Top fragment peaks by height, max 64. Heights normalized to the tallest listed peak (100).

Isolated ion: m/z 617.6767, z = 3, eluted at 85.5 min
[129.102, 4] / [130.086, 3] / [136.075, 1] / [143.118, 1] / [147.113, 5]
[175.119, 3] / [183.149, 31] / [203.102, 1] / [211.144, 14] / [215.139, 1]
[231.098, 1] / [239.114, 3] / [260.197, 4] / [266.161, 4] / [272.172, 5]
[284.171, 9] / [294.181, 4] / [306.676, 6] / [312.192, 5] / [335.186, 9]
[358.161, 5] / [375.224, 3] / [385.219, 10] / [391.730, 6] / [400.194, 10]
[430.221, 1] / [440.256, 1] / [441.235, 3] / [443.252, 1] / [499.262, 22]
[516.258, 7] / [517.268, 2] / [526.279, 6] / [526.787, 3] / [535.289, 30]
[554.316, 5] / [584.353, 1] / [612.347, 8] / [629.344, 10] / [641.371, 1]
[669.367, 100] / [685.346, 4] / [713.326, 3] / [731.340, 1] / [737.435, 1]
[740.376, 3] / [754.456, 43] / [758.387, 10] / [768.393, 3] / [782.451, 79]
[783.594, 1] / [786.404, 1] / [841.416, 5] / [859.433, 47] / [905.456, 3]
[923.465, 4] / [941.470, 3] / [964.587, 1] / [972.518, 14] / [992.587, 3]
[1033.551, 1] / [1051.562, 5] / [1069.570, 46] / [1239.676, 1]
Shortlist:
1) RGADVLGLPITELMTHK [0.99]
Modified residues: none | Formula: C81H139N23O24S | Error: -0.1 ppm | Taxon: Paracoccus denitrificans
Peak labels:
- y1-H2O, 129.102
- y1-NH3, 130.086
- y1, 147.113
- internal LP-CO, 183.149
- internal TE-CO, 203.102
- internal LP, 211.144
- internal IT, 215.139
- internal TE, 231.098
- internal TH, 239.114
- y2-H2O, 266.161
- y2, 284.171
- internal PIT-H2O, 294.181
- b6 2+, 306.676
- internal PIT, 312.192
- b7 2+, 335.186
- y3, 385.219
- b8 2+, 391.730
- b4, 400.194
- y7 2+, 430.221
- b9 2+, 440.256
- internal PITE, 441.235
- b5, 499.262
- y4, 516.258
- y9-H2O 2+, 526.279
- y9 2+, 535.289
- internal PITEL, 554.316
- a6, 584.353
- b6, 612.347
- y5, 629.344
- a7, 641.371
- b7, 669.367
- y6-H2O, 740.376
- a8, 754.456
- y6, 758.387
- b8, 782.451
- y7-H2O, 841.416
- y7, 859.433
- a10, 964.587
- y8, 972.518
- b10, 992.587
- y9-H2O, 1051.562
- y9, 1069.570
- y11, 1239.676

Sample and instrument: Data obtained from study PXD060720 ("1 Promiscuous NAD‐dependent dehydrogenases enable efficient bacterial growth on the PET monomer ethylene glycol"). Material from Paracoccus denitrificans SD1 was analysed. Experimental condition: material: cells. Proteolysis: trypsin. The measurements used Orbitrap Exploris 480 as the mass spectrometer and HCD for fragmentation.